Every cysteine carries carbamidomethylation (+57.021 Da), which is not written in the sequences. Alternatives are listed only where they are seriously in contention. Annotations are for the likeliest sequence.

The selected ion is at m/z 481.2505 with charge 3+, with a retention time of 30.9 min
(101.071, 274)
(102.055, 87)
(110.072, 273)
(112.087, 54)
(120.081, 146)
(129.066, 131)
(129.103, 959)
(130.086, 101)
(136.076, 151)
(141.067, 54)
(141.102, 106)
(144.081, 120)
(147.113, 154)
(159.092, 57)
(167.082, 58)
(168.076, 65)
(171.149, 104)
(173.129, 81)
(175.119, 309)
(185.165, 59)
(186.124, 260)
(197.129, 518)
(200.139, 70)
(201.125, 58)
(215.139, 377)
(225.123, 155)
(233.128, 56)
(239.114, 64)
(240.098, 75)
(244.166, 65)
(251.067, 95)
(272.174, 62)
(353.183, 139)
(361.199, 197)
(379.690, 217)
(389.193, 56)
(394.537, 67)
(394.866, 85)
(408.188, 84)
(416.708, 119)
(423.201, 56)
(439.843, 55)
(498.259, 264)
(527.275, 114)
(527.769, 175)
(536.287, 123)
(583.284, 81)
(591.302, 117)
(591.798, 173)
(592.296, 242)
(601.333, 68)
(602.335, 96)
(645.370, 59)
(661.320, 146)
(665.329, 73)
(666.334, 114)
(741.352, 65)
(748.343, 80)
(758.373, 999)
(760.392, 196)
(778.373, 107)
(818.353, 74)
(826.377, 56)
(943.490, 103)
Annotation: y1 +R = 175.119, y2 +W = 361.199, y3 +H = 498.259, y4 +Y = 661.320, y5 +P = 758.373, y5++ = 379.690, y7 +GK = 943.490, y5-NH3 = 741.352, y8-NH3++ = 527.769, y9-NH3++ = 591.798, b2-H2O = 225.123, b3-H2O = 353.183, a1 = 102.055, a2 = 215.139, int GK = 186.124, imm(Q) = 101.071, imm(H) = 110.072, imm(R-NH3) = 112.087, imm(Y) = 136.076, imm(W) = 159.092, y9-NH3++ isotope = 592.296
Candidates:
#1 ELQQGKPYHWR	very high, 99%
Chemical formula: C66H96N20O17
Mass error: +2.4 ppm
Share of listed intensity explained: 48%
Bonds covered: 6 of 10
Protein match: E3 ubiquitin-protein ligase HECTD1 (HECTD1, Q9ULT8)
Protein's organism: Homo sapiens
Precursor neutral mass: 1440.730 Da
Order taken from the database: E1-Q4, G5-K6

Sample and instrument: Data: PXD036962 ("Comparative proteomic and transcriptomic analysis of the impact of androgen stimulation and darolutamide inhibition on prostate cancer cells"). Species sampled: Homo sapiens. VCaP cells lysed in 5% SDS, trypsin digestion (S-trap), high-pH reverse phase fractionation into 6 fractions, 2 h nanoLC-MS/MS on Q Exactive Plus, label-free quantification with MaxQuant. Sample details: strain: VCaP; material: prostate cancer cell line. enzyme=trypsin. These are HCD spectra acquired on Q Exactive Plus.